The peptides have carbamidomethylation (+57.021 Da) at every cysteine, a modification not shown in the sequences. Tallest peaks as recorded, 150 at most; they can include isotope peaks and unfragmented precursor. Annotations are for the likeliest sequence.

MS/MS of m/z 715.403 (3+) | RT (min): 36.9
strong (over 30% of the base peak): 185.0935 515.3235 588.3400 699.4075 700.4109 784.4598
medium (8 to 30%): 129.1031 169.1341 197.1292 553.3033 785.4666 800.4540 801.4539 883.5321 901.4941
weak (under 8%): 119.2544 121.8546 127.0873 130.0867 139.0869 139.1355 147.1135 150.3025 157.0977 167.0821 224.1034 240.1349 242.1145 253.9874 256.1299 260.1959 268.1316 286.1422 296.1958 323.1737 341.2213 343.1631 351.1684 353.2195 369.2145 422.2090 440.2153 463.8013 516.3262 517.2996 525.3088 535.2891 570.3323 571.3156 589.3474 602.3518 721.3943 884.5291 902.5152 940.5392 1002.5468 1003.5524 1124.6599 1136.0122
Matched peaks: 129.10 [y1-18] | 130.09 [y1-17] | 147.11 [y1] | 157.10 [int VG] | 167.08 [int PS-18] | 169.13 [int PV-28] | 185.09 [int PS] | 197.13 [int PV] | 256.13 [int PSA] | 260.20 [y2] | 268.13 [int TPS-18] | 286.14 [int TPS] | 296.20 [int PVV] | 343.16 [int SPSA] | 353.22 [int PVVG] | 369.21 [int SLAP] | 440.22 [int PSPSA] | 515.32 [y5] | 516.33 [y5 isotope] | 517.30 [b5] | 553.30 [int PSPSAI] | 570.33 [b6-18] | 571.32 [b6-17] | 588.34 [b6] | 589.35 [b6 isotope] | 602.35 [y6] | 699.41 [y7] | 700.41 [y7 isotope] | 721.39 [y15-18^2+] | 784.46 [b8] | 785.47 [b8 isotope] | 800.45 [y8] | 801.45 [y8 isotope] | 883.53 [b9] | 884.53 [b9 isotope] | 901.49 [y9] | 940.54 [b10] | 1002.55 [y10] | 1003.55 [y10 isotope]
Possible identities:
1. KTSSLAPVVGTTTTTPSPSAIK (confident, 99%)
Molecular formula: C93H162N24O33
Share of listed intensity explained: 88%
Cleavages seen: 13 of 21
From protein: Proline-rich protein PRCC (PRCC, Q92733)
Protein's organism: Homo sapiens
Residues the ladder does not order: K1-L5, P7-V8, P18-A20

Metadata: Sample origin: Homo sapiens. The data were collected using HCD fragmentation.